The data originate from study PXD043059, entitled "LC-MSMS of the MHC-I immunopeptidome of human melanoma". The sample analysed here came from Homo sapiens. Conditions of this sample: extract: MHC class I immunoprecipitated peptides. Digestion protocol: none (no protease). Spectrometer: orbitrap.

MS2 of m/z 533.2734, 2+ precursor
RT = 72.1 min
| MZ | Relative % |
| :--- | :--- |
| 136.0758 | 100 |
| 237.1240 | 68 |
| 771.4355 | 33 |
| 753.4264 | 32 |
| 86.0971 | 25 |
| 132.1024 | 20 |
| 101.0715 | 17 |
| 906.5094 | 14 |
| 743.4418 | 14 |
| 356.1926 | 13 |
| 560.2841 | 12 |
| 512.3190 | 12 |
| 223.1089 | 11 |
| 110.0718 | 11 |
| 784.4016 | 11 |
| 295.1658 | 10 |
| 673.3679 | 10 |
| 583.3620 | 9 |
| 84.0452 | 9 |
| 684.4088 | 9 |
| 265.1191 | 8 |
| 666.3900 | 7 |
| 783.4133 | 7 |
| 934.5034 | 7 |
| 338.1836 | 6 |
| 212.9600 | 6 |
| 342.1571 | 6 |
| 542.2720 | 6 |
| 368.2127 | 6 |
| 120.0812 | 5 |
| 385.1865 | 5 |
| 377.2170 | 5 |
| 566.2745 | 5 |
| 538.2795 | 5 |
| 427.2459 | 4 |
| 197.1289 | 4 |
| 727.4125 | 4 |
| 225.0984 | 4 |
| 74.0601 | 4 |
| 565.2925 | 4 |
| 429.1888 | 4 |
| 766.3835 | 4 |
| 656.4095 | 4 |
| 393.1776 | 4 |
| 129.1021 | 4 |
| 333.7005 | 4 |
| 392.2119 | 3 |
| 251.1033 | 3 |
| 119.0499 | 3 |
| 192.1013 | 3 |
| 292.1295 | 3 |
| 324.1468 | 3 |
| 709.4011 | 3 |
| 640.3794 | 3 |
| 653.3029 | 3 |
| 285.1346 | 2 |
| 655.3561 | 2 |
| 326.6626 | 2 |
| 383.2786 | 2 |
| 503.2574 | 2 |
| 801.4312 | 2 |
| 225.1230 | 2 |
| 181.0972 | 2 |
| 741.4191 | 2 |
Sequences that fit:
1) TYQLGFHSI: 99%
Formula: C50H72N12O14 | Calculated monoisotopic mass: 1064.5291 Da | Matched intensity: 59% | Bond coverage: 6 of 8 | Source protein: Proteasome subunit beta type-6 (PSMB6, P28072) | Residues: 94-102 | Protein's organism: Homo sapiens | Precursor neutral mass: 1064.532 Da | Order taken from the database: T1-Y2, H7-S8
Fragment matches: 132.1024: y1, 356.1926: y3, 503.2574: y4, 560.2841: y5, 673.3679: y6, 801.4312: y7, 265.1191: b2, 393.1776: b3, 338.1836: y3-H2O, 542.2720: y5-H2O, 655.3561: y6-H2O, 783.4133: y7-H2O, 784.4016: y7-NH3, 392.2119: y7-H2O^2+, 74.0601: a1, 237.1240: a2, 225.0984: internal HS, 285.1346: internal FH, 292.1295: internal YQ, 342.1571: internal GFH, 429.1888: internal GFHS, 84.0452: immonium Q-NH3, 86.0971: immonium L/I, 101.0715: immonium Q, 110.0718: immonium H, 120.0812: immonium F, 136.0758: immonium Y
Another precursor seems to contribute: RLLEATSYL, 2+, precursor 533.30. Ions: 295.1658: y2, 383.2786: b3, 512.3190: b4, 684.4088: b6, 771.4355: b7, 934.5034: b8